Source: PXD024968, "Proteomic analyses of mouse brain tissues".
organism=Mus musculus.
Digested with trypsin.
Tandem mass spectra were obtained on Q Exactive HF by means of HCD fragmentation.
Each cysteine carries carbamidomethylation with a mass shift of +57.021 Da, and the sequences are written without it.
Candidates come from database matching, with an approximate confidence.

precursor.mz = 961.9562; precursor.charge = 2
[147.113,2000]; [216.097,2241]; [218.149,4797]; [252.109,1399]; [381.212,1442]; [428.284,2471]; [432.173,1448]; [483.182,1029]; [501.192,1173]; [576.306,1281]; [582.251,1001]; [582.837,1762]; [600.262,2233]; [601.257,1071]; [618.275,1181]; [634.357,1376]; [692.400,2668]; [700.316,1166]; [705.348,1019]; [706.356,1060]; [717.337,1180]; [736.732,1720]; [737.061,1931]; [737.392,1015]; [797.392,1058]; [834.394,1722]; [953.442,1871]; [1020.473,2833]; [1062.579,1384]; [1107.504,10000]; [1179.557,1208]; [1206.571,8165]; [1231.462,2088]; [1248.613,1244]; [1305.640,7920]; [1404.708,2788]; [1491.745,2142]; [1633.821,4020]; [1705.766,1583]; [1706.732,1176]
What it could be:
- NTDTSVVVSWEESRDAK (almost certain, 99%)
Monoisotopic mass: 1921.9017 Da
Bonds covered: 12 of 16
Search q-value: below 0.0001
Protein match: Myomesin-1 (Myom1, Q62234)
Residues: 730-746
Observed mass: 1921.898 Da
Ions assigned: 1107.50 -> y9; 1206.57 -> y10; 1305.64 -> y11; 218.15 -> y2; 1020.47 -> y8; 1404.71 -> y12; 216.10 -> b2; 600.26 -> b6-18; 1491.75 -> y13; 147.11 -> y1; 953.44 -> precursor-17^2+; 834.39 -> y7; 1705.77 -> b15; 432.17 -> b4; 576.31 -> y5; 618.28 -> b6; 717.34 -> b7; 501.19 -> b5-18; 700.32 -> b7-17; 705.35 -> y6